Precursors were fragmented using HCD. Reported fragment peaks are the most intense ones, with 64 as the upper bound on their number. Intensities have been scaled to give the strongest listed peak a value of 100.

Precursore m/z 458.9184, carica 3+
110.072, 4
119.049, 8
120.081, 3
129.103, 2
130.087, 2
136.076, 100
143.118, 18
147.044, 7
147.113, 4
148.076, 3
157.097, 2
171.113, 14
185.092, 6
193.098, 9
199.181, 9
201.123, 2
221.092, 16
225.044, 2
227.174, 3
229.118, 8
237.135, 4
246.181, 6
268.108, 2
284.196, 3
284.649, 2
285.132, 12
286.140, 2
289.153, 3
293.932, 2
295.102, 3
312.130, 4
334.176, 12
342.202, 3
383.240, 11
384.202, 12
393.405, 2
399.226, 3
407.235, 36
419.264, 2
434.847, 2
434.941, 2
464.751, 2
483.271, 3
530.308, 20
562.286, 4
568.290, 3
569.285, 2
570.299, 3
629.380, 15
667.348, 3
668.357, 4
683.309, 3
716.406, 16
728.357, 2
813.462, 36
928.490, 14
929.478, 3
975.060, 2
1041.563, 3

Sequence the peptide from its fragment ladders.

In neutral form, the 3+ precursor at m/z 458.9184 has a mass of 1373.733 Da.

Reading from the C-terminal end, the y series starts at water plus a proton (19.018):
y1 147.113: +128.095 = K
y2 246.181: +99.068 = V
y3 383.240: +137.059 = H
y4 530.308: +147.068 = F
y5 629.380: +99.072 = V
y6 716.406: +87.026 = S
y7 813.462: +97.056 = P
y8 928.490: +115.028 = D
y9 1041.563: +113.073 = L/I
Last y ion to MH+: 333.18 = a gap, left open

The b series goes from the N-terminus, and its starting value is a proton (1.007):
b2 221.092: +220.085 = maybe G + Y; order not shown
b3 334.176: +113.084 = L/I
b5 562.286: +228.110 = maybe D + L/I, or E + V, or M + P; order not shown

Partial sequence: {220.085}LLDPSVFHVK. Read L as L or I.

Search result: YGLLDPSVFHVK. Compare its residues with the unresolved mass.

220.085 = YG (calculated 220.085)
Peptide mass: 1373.734 Da (calculated).

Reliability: 99%
Identified fragments: [(110.072, "imm H"), (120.081, "imm F"), (129.103, "y1-H2O"), (130.087, "y1-NH3"), (136.076, "imm Y"), (143.118, "int(GL-CO)"), (147.113, "y1"), (157.097, "int(PS-CO)"), (171.113, "int(GL)"), (185.092, "int(PS)"), (193.098, "a2"), (199.181, "int(LL-CO)"), (201.123, "int(LD-CO)"), (221.092, "b2"), (227.174, "int(LL)"), (229.118, "int(LD)"), (237.135, "int(HV)"), (246.181, "y2"), (284.196, "int(GLL)"), (285.132, "int(FH)"), (334.176, "b3"), (342.202, "int(LLD)"), (383.240, "y3"), (384.202, "int(VFH)"), (399.226, "int(GLLD)"), (407.235, "y7++"), (464.751, "y8++"), (483.271, "int(VFHV)"), (530.308, "y4"), (562.286, "b5"), (568.290, "int(PSVFH)"), (629.380, "y5"), (716.406, "y6"), (728.357, "b7-H2O"), (813.462, "y7"), (928.490, "y8"), (1041.563, "y9")]